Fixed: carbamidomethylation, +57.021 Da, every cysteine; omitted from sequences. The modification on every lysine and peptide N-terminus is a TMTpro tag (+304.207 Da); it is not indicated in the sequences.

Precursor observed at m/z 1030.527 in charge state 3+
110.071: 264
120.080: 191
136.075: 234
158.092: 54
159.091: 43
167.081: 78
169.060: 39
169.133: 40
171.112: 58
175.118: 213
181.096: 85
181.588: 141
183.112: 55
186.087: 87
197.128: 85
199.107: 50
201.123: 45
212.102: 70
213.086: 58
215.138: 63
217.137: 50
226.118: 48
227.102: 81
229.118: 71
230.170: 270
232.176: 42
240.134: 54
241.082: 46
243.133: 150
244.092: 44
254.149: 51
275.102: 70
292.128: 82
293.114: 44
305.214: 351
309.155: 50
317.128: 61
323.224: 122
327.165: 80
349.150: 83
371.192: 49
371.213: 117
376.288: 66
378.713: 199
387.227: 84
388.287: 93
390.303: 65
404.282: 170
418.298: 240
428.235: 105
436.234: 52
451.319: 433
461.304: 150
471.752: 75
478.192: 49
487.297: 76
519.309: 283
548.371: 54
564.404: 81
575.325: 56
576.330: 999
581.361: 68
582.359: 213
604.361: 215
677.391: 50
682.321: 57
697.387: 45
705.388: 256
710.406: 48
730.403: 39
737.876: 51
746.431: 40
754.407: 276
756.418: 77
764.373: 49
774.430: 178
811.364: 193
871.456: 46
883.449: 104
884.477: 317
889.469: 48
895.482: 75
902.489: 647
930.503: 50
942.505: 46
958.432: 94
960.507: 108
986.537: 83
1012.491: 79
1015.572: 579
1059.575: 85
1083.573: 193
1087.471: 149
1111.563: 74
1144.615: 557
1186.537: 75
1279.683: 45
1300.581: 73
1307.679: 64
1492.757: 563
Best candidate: GVDPTQIEYQGMIEIVEEGDMK - 99%
Bonds covered: 15 of 21
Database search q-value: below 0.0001
Protein: Cold shock domain-containing protein E1 (Csde1, Q91W50)
Protein positions: 607-628
Taxon: Mus musculus
Neutral mass: 3088.559 Da
Stretches of unproven order: G1-V2, P4-T5, Q10-G11, M12-I15
Peak labels:
136.075	immonium Y
158.092	int QG-CO
171.112	int PT-CO
181.096	int PT-H2O
186.087	int QG
199.107	int PT
201.123	int VE-CO
213.086	int DP
215.138	int IE-CO
229.118	int VE
243.133	int IE
275.102	int EY-H2O
292.128	int YQ
293.114	int EY
305.214	tag ion
309.155	int PTQ-H2O
317.128	int QGM
327.165	int PTQ
349.150	int YQG
371.192	int QIE
451.319	y(1)
461.304	b(2)
478.192	int EYQG
576.330	b(3)
582.359	y(2)
697.387	y(3)
746.431	a(5)
754.407	y(4)
756.418	b(5)-H2O
774.430	b(5)
883.449	y(5)
884.477	b(6)-H2O
902.489	b(6)
1012.491	y(6)
1015.572	b(7)
1111.563	y(7)
1144.615	b(8)
1279.683	a(9)
1307.679	b(9)
1492.757	b(11)

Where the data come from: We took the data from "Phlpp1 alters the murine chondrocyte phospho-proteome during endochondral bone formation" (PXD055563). The analysed material came from Mus musculus. Sample details: material: chondrocytes; extract: total protein (unenriched); fraction: 05. Proteins were subjected to digestion with trypsin. Mass spectrometer used: Orbitrap Fusion Lumos.